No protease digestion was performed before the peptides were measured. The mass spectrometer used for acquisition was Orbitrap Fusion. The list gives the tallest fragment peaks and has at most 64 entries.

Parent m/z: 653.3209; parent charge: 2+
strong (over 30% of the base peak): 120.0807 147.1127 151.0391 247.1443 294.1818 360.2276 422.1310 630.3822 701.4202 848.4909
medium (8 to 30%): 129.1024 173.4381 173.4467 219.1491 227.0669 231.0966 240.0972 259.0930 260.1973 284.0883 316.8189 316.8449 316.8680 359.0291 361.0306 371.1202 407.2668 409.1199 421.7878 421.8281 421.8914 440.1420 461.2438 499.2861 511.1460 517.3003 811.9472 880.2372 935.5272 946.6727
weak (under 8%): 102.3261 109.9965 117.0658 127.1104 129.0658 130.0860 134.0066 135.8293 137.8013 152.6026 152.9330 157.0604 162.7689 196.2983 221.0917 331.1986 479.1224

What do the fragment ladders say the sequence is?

The neutral mass calculated from the precursor m/z 653.3209 and charge 2+ is 1304.627 Da.

Start at 19.018 (water plus a proton) and follow the y series from the C-terminus:
y1 147.1127: +128.0949 = K
y2 260.1973: +113.0846 = L/I
y4 517.3003: +257.1030 = a gap consistent with A + W, or E + Q
y5 630.3822: +113.0819 = L/I
y6 701.4202: +71.0380 = A
y7 848.4909: +147.0707 = F
y8 935.5272: +87.0363 = S
Subtract the last y ion from the whole peptide (MH+): 370.11 = a gap, left open

The b series is read from the N-terminus and starts from a proton (1.007):
b 227.0669: +226.0596 = a gap, left open
b 284.0883: +57.0214 = G
b 371.1202: +87.0319 = S

What the steps support is [226.0596 Da]GSSFAL[257.1030 Da]LK; they leave the rest open. L = Leu or Ile.

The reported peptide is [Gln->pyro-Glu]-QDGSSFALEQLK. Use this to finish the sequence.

226.0596: [Gln->pyro-Glu]-QD, 226.059 by calculation
257.1030: EQ, 257.101 by calculation
Whole peptide: calculated 1304.625 Da, measured 1304.627.

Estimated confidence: very high, 99%
Fragment assignments: 147.11 y1+ | 260.20 y2+ | 517.30 y4+ | 630.38 y5+ | 701.42 y6+ | 848.49 y7+ | 935.53 y8+ | 227.07 b2+ | 284.09 b3+ | 371.12 b4+ | 129.10 y1-H2O+ | 130.09 y1-NH3+ | 499.29 y4-H2O+ | 440.14 b5-H2O+ | 461.24 internal-FALE | 120.08 immonium F